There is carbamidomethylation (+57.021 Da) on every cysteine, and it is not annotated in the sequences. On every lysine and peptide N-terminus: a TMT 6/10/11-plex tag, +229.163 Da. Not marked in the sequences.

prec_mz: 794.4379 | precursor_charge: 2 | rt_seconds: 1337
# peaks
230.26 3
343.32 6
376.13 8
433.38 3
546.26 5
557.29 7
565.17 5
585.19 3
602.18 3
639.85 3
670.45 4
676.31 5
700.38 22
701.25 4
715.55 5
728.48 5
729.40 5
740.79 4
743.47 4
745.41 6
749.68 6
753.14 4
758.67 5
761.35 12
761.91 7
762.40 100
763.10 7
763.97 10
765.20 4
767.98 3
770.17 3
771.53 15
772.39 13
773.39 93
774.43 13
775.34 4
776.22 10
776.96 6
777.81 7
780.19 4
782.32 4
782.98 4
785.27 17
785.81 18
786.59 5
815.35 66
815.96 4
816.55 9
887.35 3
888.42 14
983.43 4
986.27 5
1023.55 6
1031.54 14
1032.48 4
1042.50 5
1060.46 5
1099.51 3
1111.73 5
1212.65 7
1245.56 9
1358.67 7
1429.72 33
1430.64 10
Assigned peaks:
y1: 376.13
y2: 433.38
y4: 676.31
y5: 773.39
y6: 888.42
y8: 1060.46
y10: 1245.56
b1: 343.32
b4: 585.19
b5: 700.38
b6: 815.35
b10: 1212.65
y8-H2O: 1042.50
a4: 557.29
precursor-H2O 2+: 785.27
b5 isotope: 701.25
y5 isotope: 774.43
Candidate peptides:
1) IGQGDDPWGGK - 0.99
Mods: only the fixed ones
Chemical formula: C65[13C]8H112N16[15N]2O21
Calculated monoisotopic mass: 1586.8459 Da
Precursor mass error: +9.7 ppm
Intensity explained: 41%
Source protein: Protein YceI (yceI, P0A8X3)
Species: Escherichia coli
Measured neutral mass: 1586.861 Da
Peptide ends: one end was not made by the enzyme
Order not fixed by the main ion series: G2-Q3, W8-G9

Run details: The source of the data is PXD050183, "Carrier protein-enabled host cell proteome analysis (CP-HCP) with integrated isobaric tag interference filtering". Origin (species): Escherichia coli. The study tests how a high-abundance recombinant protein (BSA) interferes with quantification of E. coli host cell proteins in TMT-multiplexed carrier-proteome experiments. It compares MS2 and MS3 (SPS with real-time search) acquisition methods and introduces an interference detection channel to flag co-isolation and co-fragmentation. Conditions of this sample: strain: DH5-alpha; material: cell lysate digest; medium: LB broth. The protease here was trypsin. Fragmentation was carried out by CID, with Orbitrap Fusion as the instrument. Fragment masses are of low resolution, good to about 0.5 m/z.